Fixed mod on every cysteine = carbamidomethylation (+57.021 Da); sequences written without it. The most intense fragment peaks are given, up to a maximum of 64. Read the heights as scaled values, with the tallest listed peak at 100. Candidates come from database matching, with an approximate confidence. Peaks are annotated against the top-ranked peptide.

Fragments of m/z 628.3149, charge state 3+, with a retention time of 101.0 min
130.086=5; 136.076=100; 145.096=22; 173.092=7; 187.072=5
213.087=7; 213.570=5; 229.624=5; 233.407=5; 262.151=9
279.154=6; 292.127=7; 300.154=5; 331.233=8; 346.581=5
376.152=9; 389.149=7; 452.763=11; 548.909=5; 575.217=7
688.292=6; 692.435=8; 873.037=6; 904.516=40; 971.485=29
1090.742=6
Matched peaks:
ion	m/z
y3	331.23
y6	692.44
y8	904.52
y8(2+)	452.76
b4	389.15
b7	688.29
y1-NH3	130.09
int(AD)	187.07
int(PD)	213.09
int(YQ)	292.13
int(DAI)	300.15
int(PDY)	376.15
Y immonium	136.08
Putative peptide: MADAIDAYQPDYVVLAK
Confidence: probable
Also possible: n/a
Mods: none; Elemental formula: C85H131N19O27S; Monoisotopic mass: 1881.9183 Da; Cleavages seen: 5 of 16; Protein match: Formyltetrahydrofolate deformylase (purU, P37051); Location: 152-168

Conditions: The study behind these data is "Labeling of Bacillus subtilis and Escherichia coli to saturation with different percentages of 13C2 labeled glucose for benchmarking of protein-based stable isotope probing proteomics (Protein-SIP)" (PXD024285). The study covers Escherichia coli and Bacillus subtilis subsp. subtilis 6051-HGW. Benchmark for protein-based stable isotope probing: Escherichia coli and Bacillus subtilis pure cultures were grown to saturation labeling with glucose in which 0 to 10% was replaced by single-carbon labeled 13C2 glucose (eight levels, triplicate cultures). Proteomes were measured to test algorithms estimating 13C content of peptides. The sample: strain: K12; material: cells; medium: M9 minimal medium with glucose; treatment: glucose-2-13C labeling; dose: 0% 13C2 glucose (natural abundance). The proteins were cleaved with trypsin. Mass spectrometer: Q Exactive Plus. Fragmentation method: HCD.